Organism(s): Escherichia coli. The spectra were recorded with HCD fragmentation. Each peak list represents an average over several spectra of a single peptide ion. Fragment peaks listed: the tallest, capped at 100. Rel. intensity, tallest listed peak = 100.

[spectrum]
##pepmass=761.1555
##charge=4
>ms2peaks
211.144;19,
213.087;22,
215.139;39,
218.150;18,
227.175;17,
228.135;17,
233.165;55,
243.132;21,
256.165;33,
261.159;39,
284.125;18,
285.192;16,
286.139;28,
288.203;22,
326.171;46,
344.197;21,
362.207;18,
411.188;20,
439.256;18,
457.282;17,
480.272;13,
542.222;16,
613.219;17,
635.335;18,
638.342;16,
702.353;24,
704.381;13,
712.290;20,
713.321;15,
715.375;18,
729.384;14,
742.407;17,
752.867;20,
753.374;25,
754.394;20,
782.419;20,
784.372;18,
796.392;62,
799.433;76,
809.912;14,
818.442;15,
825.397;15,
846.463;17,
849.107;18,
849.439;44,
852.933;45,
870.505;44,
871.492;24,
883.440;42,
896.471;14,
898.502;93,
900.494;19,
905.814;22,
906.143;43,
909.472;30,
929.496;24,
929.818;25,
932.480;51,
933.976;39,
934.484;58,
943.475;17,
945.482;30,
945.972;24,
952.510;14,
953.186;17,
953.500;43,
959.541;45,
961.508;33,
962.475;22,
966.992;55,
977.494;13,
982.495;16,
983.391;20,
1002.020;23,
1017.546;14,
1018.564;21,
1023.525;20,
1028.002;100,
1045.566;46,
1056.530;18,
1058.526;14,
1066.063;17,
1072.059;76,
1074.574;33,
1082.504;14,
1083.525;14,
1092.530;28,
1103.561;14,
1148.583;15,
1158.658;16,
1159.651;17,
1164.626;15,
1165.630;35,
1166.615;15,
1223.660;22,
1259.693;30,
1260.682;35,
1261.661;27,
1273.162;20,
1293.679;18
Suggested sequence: LAAAGIAEDVKISELSEGQIDTLRDEVAK, 90%
Modifications: none | Bond coverage: 11 of 28 | Protein: Small ribosomal subunit protein uS13 (rpsM, P0A7S9) | Protein positions: 34-62 | Species: Escherichia coli | Order not fixed by the main ion series: L1-A2, G5-I6, A7-E8, D9-V10, S13-E17, G18-Q19, I20-V27, A28-K29
Ion assignments:
m/z 218.15: y2
m/z 1159.65: y10
m/z 945.48: y17^2
m/z 1002.02: y18^2
m/z 1066.06: y19^2
m/z 782.42: y21^3
m/z 1273.16: y23^2
m/z 849.11: y23^3
m/z 905.81: y25^3
m/z 929.50: y26^3
m/z 953.19: y27^3
m/z 256.17: b3
m/z 849.44: b17^2
m/z 635.34: y11-H2O^2
m/z 1164.63: y21-NH3^2
m/z 906.14: y25^3 M+1
m/z 929.82: y26^3 M+1
m/z 945.97: y17^2 M+1